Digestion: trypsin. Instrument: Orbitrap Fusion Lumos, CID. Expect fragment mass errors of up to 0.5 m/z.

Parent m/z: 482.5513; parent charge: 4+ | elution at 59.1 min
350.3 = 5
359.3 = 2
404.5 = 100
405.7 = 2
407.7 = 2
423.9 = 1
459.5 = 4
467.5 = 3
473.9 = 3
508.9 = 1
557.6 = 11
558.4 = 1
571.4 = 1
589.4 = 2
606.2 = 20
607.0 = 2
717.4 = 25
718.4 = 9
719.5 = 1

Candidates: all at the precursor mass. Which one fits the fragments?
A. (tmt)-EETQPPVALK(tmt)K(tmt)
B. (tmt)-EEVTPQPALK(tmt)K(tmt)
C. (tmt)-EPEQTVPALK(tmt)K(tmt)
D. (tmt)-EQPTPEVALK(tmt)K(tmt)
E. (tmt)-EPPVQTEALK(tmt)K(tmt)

The answer is A. Ion types: b and y; matched: 9 for A, 3 for B, 5 for C, 4 for D and 3 for E.

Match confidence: 99%
Assigned peaks: {"404.5": "y7+++", "459.5": "y4++", "557.6": "y6++", "606.2": "y7++", "717.4": "b4", "718.4": "b4 M+1"}